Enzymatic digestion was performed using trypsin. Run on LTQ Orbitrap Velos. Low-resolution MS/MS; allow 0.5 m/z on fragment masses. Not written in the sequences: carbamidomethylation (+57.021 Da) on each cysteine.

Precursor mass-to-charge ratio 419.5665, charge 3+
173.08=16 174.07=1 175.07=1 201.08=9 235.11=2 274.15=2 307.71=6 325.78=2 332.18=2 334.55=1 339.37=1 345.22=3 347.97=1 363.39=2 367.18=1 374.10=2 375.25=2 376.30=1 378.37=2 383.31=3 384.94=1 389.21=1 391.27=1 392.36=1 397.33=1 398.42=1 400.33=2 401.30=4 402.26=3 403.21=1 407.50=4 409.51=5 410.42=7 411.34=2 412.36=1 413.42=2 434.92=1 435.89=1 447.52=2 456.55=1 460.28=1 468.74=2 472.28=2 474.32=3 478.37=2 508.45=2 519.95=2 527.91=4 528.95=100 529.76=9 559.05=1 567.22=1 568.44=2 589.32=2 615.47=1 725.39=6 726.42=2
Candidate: SITRPLDEAVR, probability 0.99
Molecular formula: C53H93N17O18
Share of listed intensity explained: 55%
Backbone bonds with an ion: 6 of 10
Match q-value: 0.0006
Neutral mass: 1255.678 Da
Stretches of unproven order: S1-I2, P5-L6, A9-R11
Assigned peaks:
528.95,y9^2
173.08,a2 or y3^2
201.08,b2
474.32,y4
345.22,y3
478.37,y8^2
589.32,y5
400.33,y7^2